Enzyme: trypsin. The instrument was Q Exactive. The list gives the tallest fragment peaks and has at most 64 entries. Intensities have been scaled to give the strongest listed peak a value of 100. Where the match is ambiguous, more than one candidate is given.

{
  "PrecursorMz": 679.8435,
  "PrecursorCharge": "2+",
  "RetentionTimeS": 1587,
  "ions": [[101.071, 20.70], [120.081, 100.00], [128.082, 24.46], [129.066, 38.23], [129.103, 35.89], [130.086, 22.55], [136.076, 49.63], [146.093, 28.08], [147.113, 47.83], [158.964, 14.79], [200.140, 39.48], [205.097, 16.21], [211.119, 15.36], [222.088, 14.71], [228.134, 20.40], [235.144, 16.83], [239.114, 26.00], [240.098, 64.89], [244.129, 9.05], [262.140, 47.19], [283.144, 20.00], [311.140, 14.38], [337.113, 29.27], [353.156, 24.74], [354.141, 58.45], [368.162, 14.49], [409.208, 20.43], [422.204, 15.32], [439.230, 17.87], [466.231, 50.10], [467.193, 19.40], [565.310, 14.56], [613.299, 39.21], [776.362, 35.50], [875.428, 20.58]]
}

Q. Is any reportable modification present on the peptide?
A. None.

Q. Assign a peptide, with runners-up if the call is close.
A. QQNIVYFGFDK, 0.99

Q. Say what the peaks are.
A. {"a1+": 101.071, "Imm-F": 120.081, "y1-H2O+": 129.103, "y1-NH3+": 130.086, "Imm-Y": 136.076, "y1+": 147.113, "int NI-CO": 200.140, "int FG": 205.097, "int NI": 228.134, "b2-H2O+": 239.114, "b2-NH3+": 240.098, "y2-H2O+": 244.129, "y2+": 262.140, "int YF-CO": 283.144, "int YF": 311.140, "b3-H2O+": 353.156, "b3-NH3+": 354.141, "int YFG": 368.162, "y3+": 409.208, "y4+": 466.231, "int FGFD": 467.193, "b5-H2O+": 565.310, "y5+": 613.299, "y6+": 776.362, "y7+": 875.428}

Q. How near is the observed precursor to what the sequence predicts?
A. Calculated m/z 679.8406 implies an error of +4.3 ppm.

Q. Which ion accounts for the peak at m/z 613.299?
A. The m/z 613.299 peak is y5+, meaning the last 5 residues (FGFDK), charge 1+.

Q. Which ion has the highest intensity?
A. The peak at m/z 120.081 is Imm-F: the immonium ion of phenylalanine.

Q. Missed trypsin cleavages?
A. No, none.